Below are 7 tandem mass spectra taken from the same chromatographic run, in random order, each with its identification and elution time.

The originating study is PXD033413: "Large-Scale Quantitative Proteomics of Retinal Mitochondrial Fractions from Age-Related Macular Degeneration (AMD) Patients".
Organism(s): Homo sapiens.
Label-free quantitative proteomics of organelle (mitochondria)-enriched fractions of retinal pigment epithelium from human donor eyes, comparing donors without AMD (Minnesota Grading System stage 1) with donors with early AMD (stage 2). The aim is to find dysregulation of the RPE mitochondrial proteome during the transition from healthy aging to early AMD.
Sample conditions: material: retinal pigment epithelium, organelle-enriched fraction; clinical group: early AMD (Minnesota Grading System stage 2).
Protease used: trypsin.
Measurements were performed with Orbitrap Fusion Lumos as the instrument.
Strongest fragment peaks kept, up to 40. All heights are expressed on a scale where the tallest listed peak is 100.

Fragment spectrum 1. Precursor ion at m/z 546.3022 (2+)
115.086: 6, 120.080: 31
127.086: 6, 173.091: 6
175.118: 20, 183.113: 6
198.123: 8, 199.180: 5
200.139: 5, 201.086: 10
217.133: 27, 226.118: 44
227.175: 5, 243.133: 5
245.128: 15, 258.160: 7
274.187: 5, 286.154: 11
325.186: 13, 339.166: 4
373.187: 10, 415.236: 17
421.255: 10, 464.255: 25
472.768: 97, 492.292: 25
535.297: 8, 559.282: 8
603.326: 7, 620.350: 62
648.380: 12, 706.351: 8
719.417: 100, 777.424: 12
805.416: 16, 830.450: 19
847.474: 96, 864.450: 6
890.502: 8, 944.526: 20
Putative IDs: {"FPQVQAFVR": "99%"}
Peak labels: [(120.080, "imm(F)"), (175.118, "y_1"), (198.123, "internal PQ-CO"), (217.133, "a_2"), (226.118, "internal PQ"), (245.128, "b_2"), (274.187, "y_2"), (325.186, "internal PQV"), (373.187, "b_3"), (421.255, "y_3"), (464.255, "y_8-NH3^2"), (472.768, "y_8^2"), (492.292, "y_4"), (603.326, "y_5-NH3"), (620.350, "y_5"), (719.417, "y_6"), (830.450, "y_7-NH3"), (847.474, "y_7"), (944.526, "y_8")]
Eluted at 76.5 min

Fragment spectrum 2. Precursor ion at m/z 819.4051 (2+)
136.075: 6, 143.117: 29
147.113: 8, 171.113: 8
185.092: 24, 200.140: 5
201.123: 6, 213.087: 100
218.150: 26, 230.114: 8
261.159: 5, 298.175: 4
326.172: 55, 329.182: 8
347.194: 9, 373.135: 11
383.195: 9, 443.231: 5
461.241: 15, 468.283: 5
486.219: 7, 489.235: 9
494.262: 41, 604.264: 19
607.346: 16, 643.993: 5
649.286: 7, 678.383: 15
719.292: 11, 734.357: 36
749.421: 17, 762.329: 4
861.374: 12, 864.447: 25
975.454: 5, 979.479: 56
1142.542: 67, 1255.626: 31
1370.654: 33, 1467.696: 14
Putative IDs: {"GIPDLYDDAAIFEAK": "99%"}
Peak labels: [(136.075, "imm(Y)"), (143.117, "a_2"), (147.113, "y_1"), (171.113, "b_2"), (185.092, "internal PD-CO"), (200.140, "y_2-H2O"), (201.123, "y_2-NH3"), (213.087, "internal PD"), (218.150, "y_2"), (261.159, "internal IF"), (326.172, "internal IPD"), (329.182, "y_3-H2O"), (347.194, "y_3"), (373.135, "internal DDAA"), (383.195, "b_4"), (461.241, "internal AIFE"), (489.235, "internal PDLY"), (494.262, "y_4"), (604.264, "internal PDLYD"), (607.346, "y_5"), (678.383, "y_6"), (719.292, "internal PDLYDD"), (734.357, "y_13^2"), (749.421, "y_7"), (864.447, "y_8"), (979.479, "y_9"), (1142.542, "y_10"), (1255.626, "y_11"), (1370.654, "y_12"), (1467.696, "y_13")]
Eluted at 124.9 min

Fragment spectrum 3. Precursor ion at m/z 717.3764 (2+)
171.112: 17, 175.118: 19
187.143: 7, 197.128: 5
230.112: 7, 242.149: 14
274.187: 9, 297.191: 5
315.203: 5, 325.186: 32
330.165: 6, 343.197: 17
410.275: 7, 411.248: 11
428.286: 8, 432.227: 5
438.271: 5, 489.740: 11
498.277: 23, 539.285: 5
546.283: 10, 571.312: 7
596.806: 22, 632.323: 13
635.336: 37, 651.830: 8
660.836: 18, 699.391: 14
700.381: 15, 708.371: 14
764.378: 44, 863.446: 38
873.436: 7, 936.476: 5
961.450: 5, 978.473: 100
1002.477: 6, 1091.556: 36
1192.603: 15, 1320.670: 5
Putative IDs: {"LGATIDVEHSHVR": "99%"}
Peak labels: [(171.112, "b_2"), (175.118, "y_1"), (230.112, "internal GAT"), (242.149, "b_3"), (274.187, "y_2"), (315.203, "a_4"), (325.186, "b_4-H2O"), (330.165, "internal TID"), (343.197, "b_4"), (411.248, "y_3"), (432.227, "y_7^2"), (438.271, "b_5-H2O"), (489.740, "y_8^2"), (498.277, "y_4"), (546.283, "y_9^2"), (571.312, "b_6"), (596.806, "y_10^2"), (632.323, "y_11^2"), (635.336, "y_5"), (651.830, "y_12-H2O^2"), (660.836, "y_12^2"), (708.371, "parent-H2O^2"), (764.378, "y_6"), (863.446, "y_7"), (936.476, "b_9"), (961.450, "y_8-NH3"), (978.473, "y_8"), (1091.556, "y_9"), (1192.603, "y_10"), (1320.670, "y_12")]
Eluted at 30.3 min

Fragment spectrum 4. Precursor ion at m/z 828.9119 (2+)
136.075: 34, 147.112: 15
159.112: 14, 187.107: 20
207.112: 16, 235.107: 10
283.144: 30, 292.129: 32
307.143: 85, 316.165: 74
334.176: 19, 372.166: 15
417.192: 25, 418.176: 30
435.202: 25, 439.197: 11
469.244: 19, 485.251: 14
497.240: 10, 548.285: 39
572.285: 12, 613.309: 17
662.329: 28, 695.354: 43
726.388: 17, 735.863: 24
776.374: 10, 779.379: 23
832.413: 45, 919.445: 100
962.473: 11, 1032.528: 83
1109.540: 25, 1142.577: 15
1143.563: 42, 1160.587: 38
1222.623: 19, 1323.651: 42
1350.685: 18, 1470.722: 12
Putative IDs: {"VSFYQLSHFLQC[+57.0215]K": "99%"}
Peak labels: [(136.075, "imm(Y)"), (147.112, "y_1"), (159.112, "a_2"), (187.107, "b_2"), (207.112, "internal SF-CO"), (235.107, "internal SF"), (292.129, "internal YQ"), (307.143, "y_2"), (316.165, "b_3-H2O"), (334.176, "b_3"), (372.166, "internal SHF"), (417.192, "y_3-H2O"), (418.176, "y_3-NH3"), (435.202, "y_3"), (439.197, "internal FYQ"), (469.244, "a_4"), (485.251, "internal LSHF"), (497.240, "b_4"), (548.285, "y_4"), (572.285, "y_9-NH3^2"), (662.329, "y_10^2"), (695.354, "y_5"), (735.863, "y_11^2"), (779.379, "y_12^2"), (832.413, "y_6"), (919.445, "y_7"), (962.473, "b_8"), (1032.528, "y_8"), (1109.540, "b_9"), (1142.577, "y_9-H2O"), (1143.563, "y_9-NH3"), (1160.587, "y_9"), (1222.623, "b_10"), (1323.651, "y_10"), (1350.685, "b_11"), (1470.722, "y_11")]
Eluted at 104.6 min

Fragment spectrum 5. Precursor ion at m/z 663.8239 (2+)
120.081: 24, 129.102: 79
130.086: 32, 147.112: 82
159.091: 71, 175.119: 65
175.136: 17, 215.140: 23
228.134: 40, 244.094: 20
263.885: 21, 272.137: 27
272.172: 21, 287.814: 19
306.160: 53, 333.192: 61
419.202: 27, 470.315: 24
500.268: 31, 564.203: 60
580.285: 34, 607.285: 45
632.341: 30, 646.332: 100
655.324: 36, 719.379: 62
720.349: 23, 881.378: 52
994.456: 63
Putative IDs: {"LNENHSGELWK": "99%"}
Peak labels: [(129.102, "y_1-H2O"), (130.086, "y_1-NH3"), (147.112, "y_1"), (159.091, "imm(W)"), (228.134, "b_2"), (244.094, "internal NE"), (333.192, "y_2"), (607.285, "y_10^2"), (632.341, "y_5"), (655.324, "parent-NH3^2"), (719.379, "y_6"), (881.378, "b_8"), (994.456, "b_9")]
Eluted at 31.1 min

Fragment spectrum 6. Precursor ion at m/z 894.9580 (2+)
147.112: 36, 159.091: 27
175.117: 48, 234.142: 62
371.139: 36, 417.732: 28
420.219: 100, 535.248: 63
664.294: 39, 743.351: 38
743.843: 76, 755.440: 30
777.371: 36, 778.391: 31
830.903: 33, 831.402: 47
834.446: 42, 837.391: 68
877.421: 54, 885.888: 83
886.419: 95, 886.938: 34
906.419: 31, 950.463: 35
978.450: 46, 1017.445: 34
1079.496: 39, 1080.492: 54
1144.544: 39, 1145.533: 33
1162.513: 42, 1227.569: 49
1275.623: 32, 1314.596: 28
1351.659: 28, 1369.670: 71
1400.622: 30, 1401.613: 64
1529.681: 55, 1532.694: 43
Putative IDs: {"KKEQLQQEIEDWSK": "99%"}
Peak labels: [(147.112, "y_1"), (159.091, "imm(W)"), (234.142, "y_2"), (420.219, "y_3"), (535.248, "y_4"), (664.294, "y_5"), (755.440, "b_6"), (777.371, "y_6"), (778.391, "b_12^2"), (830.903, "y_13^2"), (831.402, "y_13^2 13C"), (906.419, "y_7"), (1017.445, "y_8-NH3"), (1144.544, "y_9-H2O"), (1145.533, "y_9-NH3"), (1162.513, "y_9"), (1275.623, "y_10"), (1351.659, "b_11-H2O"), (1369.670, "b_11"), (1532.694, "y_12")]
Eluted at 48.3 min

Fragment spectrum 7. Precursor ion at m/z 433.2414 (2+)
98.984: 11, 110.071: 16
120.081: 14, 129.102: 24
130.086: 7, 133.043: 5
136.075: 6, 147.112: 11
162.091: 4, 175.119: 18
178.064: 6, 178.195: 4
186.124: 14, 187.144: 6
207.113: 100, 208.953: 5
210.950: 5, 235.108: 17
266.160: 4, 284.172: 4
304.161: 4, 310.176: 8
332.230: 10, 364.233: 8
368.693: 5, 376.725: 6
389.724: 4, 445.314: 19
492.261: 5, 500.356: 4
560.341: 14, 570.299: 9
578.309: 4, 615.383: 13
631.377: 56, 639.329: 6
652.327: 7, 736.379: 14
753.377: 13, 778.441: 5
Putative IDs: {"SFADIGKK": "98%"}
Peak labels: [(120.081, "imm(F)"), (129.102, "y_1-H2O"), (130.086, "y_1-NH3"), (147.112, "y_1"), (186.124, "internal GK"), (207.113, "a_2"), (235.108, "b_2"), (332.230, "y_3"), (389.724, "y_7^2"), (445.314, "y_4"), (560.341, "y_5"), (631.377, "y_6"), (778.441, "y_7")]
Eluted at 26.6 min